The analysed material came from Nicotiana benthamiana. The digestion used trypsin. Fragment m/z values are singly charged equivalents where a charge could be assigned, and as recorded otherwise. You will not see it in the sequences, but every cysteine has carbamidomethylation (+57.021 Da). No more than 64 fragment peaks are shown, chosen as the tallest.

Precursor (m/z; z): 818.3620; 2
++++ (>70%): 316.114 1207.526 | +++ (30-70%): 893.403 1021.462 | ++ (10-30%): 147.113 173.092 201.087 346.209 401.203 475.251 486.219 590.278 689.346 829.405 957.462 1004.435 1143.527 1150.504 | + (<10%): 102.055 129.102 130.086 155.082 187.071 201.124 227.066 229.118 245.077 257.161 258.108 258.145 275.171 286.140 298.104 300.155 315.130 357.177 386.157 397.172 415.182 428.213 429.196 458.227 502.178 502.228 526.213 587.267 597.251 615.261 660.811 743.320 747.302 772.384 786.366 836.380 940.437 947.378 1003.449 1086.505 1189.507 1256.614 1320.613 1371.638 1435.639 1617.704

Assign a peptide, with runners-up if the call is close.
  AEDLGEQGM(+15.99)VDEAQK (0.99)

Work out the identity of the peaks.
immonium E (102.055); y_1-H2O (129.102); y_1-NH3 (130.086); y_1 (147.113); a_2 (173.092); internal GE (187.071); b_2 (201.087); internal DL-CO (201.124); internal ED-H2O (227.066); internal DL (229.118); internal ED (245.077); y_2-H2O (257.161); internal EQ (258.108); y_2-NH3 (258.145); y_2 (275.171); internal DLG (286.140); b_3-H2O (298.104); internal LGE (300.155); internal GEQ (315.130); b_3 (316.114); y_3 (346.209); a_4 (401.203); internal EDLG (415.182); internal LGEQ (428.213); b_4 (429.196); y_4-NH3 (458.227); y_4 (475.251); b_5 (486.219); y_9-H2O^2 (502.228); a_6 (587.267); y_5 (590.278); b_6-H2O (597.251); b_6 (615.261); y_12^2 (660.811); y_6 (689.346); b_7 (743.320); y_7-CH4SO (772.384); precursor-CH4SO^2 (786.366); y_8-CH4SO (829.405); y_7 (836.380); y_8 (893.403); b_9 (947.378); y_9-CH4SO (957.462); y_9-H2O (1003.449); y_9-NH3 (1004.435); y_9 (1021.462); y_10-CH4SO (1086.505); y_11-CH4SO (1143.527); y_10 (1150.504); y_11-H2O (1189.507); y_11 (1207.526); y_12-CH4SO (1256.614); y_12 (1320.613); y_13-CH4SO (1371.638); y_13 (1435.639)

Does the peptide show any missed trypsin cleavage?
Missed sites: 0.

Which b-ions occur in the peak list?
b2, b3, b4, b5, b6, b7 and b9.